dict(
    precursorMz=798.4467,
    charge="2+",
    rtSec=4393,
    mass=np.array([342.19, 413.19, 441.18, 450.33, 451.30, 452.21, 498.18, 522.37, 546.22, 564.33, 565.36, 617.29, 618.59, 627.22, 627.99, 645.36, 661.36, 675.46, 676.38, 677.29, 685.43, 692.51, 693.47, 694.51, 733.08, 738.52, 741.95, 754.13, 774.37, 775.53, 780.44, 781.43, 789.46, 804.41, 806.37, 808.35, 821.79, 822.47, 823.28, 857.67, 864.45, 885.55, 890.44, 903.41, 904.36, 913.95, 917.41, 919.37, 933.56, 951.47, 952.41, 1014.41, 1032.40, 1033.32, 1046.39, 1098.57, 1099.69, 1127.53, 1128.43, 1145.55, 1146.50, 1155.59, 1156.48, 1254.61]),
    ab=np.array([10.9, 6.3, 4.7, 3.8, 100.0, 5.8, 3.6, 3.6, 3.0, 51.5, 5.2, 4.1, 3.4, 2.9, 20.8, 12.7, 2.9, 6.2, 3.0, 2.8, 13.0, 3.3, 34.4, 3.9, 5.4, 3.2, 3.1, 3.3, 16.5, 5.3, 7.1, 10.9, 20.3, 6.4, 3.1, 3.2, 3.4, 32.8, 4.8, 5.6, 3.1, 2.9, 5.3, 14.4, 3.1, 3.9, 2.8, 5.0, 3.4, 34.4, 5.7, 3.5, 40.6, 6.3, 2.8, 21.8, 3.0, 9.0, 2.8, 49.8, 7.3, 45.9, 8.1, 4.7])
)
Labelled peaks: b3 342.19; a4 413.19; b4 441.18; y1 451.30; y1 M+1 452.21; b5 498.18; y2 564.33; y2 M+1 565.36; y8++ 627.99; b6 645.36; y3-H2O 675.46; y9++ 685.43; y3 693.47; y3 M+1 694.51; y10++ 741.95; b7 774.37; b7 M+1 775.53; precursor-H2O++ 789.46; y4-H2O 804.41; y4 822.47; y4 M+1 823.28; b8 903.41; b8 M+1 904.36; y5-H2O 933.56; y5 951.47; y5 M+1 952.41; b9-H2O 1014.41; b9 1032.40; b9 M+1 1033.32; y6 1098.57; y6 M+1 1099.69; b10-H2O 1127.53; b10-H2O M+1 1128.43; b10 1145.55; b10 M+1 1146.50; y7 1155.59; y7 M+1 1156.48; y8 1254.61
Possible sequences:
- ILDVGFEEELK[TMTpro], 0.99
Modified residues: a TMTpro tag on K11
Molecular formula: C67[13C]7H119N13[15N]2O23
Explained intensity: 86%
Organism: Homo sapiens
Measured neutral mass: 1594.879 Da
Order not shown by the fragments: none

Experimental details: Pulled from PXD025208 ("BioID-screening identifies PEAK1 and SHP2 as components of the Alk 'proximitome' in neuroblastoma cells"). Sample: Homo sapiens. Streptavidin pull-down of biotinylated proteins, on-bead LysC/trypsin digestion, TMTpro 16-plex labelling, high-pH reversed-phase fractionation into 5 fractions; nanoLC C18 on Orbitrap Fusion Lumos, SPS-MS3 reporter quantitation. Sample conditions: strain: neuroblastoma cell line expressing inducible ALK-BirA*; material: cells; extract: streptavidin pull-down of biotinylated proteins. Digestion enzyme: trypsin. Data were collected with CID fragmentation on Orbitrap Fusion Lumos. Fragment m/z values are accurate only to about 0.5.